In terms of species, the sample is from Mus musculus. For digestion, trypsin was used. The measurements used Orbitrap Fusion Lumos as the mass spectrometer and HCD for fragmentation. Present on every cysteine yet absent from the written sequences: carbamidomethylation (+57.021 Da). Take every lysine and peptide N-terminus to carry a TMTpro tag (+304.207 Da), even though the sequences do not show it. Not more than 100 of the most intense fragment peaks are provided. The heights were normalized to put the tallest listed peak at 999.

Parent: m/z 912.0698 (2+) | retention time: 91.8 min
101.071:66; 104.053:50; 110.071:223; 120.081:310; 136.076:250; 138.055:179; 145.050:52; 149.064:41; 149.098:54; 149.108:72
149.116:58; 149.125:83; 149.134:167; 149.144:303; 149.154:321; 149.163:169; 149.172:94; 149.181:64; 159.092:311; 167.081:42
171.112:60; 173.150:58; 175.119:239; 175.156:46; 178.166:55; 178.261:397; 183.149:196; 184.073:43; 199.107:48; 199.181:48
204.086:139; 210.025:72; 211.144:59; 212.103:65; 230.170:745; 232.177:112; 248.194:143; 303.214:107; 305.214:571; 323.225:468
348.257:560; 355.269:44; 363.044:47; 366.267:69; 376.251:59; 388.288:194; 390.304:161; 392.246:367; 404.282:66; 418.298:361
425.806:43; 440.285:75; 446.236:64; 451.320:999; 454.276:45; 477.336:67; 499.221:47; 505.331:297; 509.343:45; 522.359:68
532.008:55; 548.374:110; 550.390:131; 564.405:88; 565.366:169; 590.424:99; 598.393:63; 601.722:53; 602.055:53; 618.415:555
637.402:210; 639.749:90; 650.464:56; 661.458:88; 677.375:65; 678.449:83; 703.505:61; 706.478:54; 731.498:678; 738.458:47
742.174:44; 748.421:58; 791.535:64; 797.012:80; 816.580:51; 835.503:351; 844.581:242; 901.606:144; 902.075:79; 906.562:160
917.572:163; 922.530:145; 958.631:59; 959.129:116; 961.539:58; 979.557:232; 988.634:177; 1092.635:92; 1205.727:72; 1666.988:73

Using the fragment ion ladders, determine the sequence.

The precursor appears at m/z 912.0698 with charge 2+; its neutral mass is 1822.125 Da.

y series, C-terminal end first, starting from the mass of water plus a proton (19.018):
y1 451.320: +432.302 = K(+304.21)
y2 637.402: +186.082 = W
y3 738.458: +101.056 = T
y4 835.503: +97.045 = P
y5 922.530: +87.027 = S
y6 979.557: +57.027 = G
y7 1092.635: +113.078 = L/I
y8 1205.727: +113.092 = L/I
Last y ion to MH+: 617.41 = a gap that this step does not resolve

b ions, from the N-terminus, starting at a proton (1.007):
b1 392.246: +391.239 = S with the terminal +304.21
b2 505.331: +113.085 = L/I
b3 618.415: +113.084 = L/I
b4 731.498: +113.083 = L/I
b5 844.581: +113.083 = L/I
b6 901.606: +57.025 = G
b7 988.634: +87.028 = S

The peptide SLLLIGSPTWK is the match, with a theoretical mass of 1822.121 Da. These steps cannot tell L from I.

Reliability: firm, 99%
Annotation: y1 451.320, y2 637.402, y3 738.458, y4 835.503, y5 922.530, y6 979.557, y7 1092.635, y8 1205.727, b1 392.246, b2 505.331, b3 618.415, b4 731.498, b5 844.581, b6 901.606, b7 988.634, y6-H2O 961.539, a2 477.336, a3 590.424, a4 703.505, imm(W) 159.092, cleaved tag 305.214